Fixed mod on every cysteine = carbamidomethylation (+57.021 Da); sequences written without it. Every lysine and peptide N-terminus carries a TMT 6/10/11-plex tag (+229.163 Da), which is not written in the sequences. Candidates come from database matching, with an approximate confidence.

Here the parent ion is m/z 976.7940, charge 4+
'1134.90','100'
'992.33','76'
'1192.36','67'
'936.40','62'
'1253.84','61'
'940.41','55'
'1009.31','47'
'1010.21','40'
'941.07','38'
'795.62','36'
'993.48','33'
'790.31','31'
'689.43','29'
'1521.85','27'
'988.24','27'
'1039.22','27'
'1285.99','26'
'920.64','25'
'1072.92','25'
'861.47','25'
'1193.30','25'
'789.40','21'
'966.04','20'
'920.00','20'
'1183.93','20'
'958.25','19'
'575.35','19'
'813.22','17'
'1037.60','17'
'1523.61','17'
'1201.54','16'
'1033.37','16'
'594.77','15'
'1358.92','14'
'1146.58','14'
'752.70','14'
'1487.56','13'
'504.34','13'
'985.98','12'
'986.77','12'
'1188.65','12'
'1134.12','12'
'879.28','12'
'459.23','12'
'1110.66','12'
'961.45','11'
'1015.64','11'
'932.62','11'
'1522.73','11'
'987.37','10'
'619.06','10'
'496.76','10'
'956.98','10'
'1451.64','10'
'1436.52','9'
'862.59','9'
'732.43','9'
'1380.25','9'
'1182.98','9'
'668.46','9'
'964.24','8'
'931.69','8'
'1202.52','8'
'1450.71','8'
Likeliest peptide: M[Oxidation]IEIM[Oxidation]LPVFDAPQNLVEQAKLTAATNAKQ
Posterior probability: 99%
Runners-up: none found
Modifications: oxidation on M1 and oxidation on M5
Molecular formula: C165[13C]12H294N39[15N]3O51S2
Monoisotopic mass: 3903.1458 Da
Precursor error: +0.3 ppm
Bond coverage: 17 of 28
Source protein: Pyruvate decarboxylase isozyme 1 (PDC1, P06169)
Organism: Saccharomyces cerevisiae
Order not shown by the fragments: M1-I4, P7-V8, F9-D10, P12-L15, V16-A19
Ions assigned:
y2	504.34
y3	575.35
y4	689.43
b4	732.43
y5	790.31
y6	861.47
y6 13C	862.59
b5	879.28
y7	932.62
y14++	966.04
b15++	987.37
b6	992.33
b6 13C	993.48
y24+++	1009.31
y8-H2O	1015.64
y8	1033.37
y9	1146.58
b8	1188.65
y18++	1192.36
b19++	1201.54
b28+++	1253.84
y21++	1358.92
b20++	1380.25
b21++	1436.52
b10	1450.71
b11	1521.85
b11 13C	1522.73

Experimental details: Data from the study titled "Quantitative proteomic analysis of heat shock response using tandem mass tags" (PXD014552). Sampled organism(s): Saccharomyces cerevisiae. Sample conditions: run type: fraction series; method: TMT 2-plex, multinotch SPS-MS3, Orbitrap Fusion; fraction: super-fraction 5. MS2 resolution: low (0.5 m/z tolerance).